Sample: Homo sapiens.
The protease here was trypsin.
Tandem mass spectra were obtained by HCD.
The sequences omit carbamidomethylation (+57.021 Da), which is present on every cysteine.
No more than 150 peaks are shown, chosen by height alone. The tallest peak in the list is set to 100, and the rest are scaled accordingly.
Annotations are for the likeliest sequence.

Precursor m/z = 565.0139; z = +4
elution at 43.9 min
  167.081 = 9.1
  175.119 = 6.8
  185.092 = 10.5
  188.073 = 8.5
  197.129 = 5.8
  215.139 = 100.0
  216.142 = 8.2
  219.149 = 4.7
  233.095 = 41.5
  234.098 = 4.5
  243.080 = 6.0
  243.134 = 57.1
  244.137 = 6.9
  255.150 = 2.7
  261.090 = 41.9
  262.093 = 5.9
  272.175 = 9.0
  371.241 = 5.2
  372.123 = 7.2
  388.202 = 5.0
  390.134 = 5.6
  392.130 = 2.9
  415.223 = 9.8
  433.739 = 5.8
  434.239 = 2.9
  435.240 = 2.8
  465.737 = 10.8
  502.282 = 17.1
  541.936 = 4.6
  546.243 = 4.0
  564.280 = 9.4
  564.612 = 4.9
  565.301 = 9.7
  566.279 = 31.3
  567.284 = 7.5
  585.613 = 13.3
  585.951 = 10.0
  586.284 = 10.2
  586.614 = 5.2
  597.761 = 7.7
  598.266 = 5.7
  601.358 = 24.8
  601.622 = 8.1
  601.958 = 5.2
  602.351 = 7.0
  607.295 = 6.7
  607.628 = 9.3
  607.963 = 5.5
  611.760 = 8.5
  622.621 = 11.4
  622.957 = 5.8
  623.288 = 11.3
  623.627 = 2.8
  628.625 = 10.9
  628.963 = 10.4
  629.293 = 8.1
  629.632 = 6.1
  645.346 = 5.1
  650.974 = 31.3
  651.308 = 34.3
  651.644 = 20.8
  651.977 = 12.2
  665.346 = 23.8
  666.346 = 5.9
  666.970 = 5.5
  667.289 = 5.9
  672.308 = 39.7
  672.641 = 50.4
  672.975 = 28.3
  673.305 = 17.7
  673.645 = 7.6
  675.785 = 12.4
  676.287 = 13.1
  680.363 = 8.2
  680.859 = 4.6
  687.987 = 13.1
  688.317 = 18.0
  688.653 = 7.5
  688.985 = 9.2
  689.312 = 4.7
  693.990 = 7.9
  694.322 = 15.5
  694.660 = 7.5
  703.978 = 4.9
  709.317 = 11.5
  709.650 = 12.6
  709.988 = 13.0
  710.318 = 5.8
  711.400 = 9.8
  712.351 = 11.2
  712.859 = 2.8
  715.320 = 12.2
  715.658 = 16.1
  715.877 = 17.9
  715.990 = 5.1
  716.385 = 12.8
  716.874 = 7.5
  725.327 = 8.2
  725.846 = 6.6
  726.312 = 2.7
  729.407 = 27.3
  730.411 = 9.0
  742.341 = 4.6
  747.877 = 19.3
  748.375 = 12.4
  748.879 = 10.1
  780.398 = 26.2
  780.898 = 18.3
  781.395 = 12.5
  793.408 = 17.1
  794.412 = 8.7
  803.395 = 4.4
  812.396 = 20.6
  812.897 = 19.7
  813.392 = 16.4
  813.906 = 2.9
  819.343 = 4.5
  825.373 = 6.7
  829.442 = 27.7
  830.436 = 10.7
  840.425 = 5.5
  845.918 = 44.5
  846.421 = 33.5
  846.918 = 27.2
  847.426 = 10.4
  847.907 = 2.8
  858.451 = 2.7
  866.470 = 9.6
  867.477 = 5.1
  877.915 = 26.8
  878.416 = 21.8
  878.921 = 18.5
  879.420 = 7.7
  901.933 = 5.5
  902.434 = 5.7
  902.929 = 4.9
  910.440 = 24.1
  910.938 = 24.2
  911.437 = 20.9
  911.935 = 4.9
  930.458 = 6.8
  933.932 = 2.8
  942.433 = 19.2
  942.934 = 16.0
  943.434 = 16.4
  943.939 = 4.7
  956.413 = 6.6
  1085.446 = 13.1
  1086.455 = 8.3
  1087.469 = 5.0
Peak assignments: y1 +R (175.119); y5 (665.346); y6 +Q (793.408); y7 +H (930.458); y7(2+) (465.737); y11(2+) (712.351); y12(2+) +A (747.877); y13(2+) +E (812.396); y13(3+) (541.936); y14(2+) +M (877.915); y14(3+) (585.613); y15(2+) +E (942.433); y15(3+) (628.625); y16(3+) +M (672.308); y17(3+) +E (715.320); b2 +LE (243.134); y4-CH4SO (502.282); y6-CH4SO (729.407); y7-CH4SO (866.470); y7-CH4SO(2+) (433.739); y12-CH4SO(2+) (715.877); y13-CH4SO(2+) (780.398); y13-H2O(2+) (803.395); y14-CH4SO(2+) (845.918); y15-CH4SO(2+) (910.440); y15-NH3(2+) (933.932); a2 (215.139); int. EME-H2O (372.123); int. EME (390.134); int. MEM (392.130); a2+i (216.142); b2+i (244.137); y7-CH4SO(2+)+i (434.239); y14(3+)+i (585.951); y14(3+)+2i (586.284); y14(3+)+3i (586.614); y15(3+)+i (628.963); y15(3+)+2i (629.293); y15(3+)+3i (629.632); y5+i (666.346); y16(3+)+i (672.641); y16(3+)+2i (672.975); y16(3+)+3i (673.305); y11(2+)+i (712.859); y17(3+)+i (715.658); y17(3+)+2i (715.990); y12-CH4SO(2+)+i (716.385); y6-CH4SO+i (730.411); y12(2+)+i (748.375); y12(2+)+2i (748.879); y13-CH4SO(2+)+i (780.898); y13-CH4SO(2+)+2i (781.395); y6+i (794.412); y13(2+)+i (812.897); y13(2+)+2i (813.392); y14-CH4SO(2+)+i (846.421); y14-CH4SO(2+)+2i (846.918); y14-CH4SO(2+)+3i (847.426); y7-CH4SO+i (867.477); y14(2+)+i (878.416); y14(2+)+2i (878.921); y14(2+)+3i (879.420); y15-CH4SO(2+)+i (910.938); y15-CH4SO(2+)+2i (911.437); y15-CH4SO(2+)+3i (911.935); y15(2+)+i (942.934); y15(2+)+2i (943.434); y15(2+)+3i (943.939)
What it could be: {"LEMEMEAARHEHQVM[Oxidation]LMR": "50%", "LEMEMEAARHEHQVMLM[Oxidation]R": "50%"}
From protein: Non-POU domain-containing octamer-binding protein (NONO, Q15233); Neutral mass: 2256.026 Da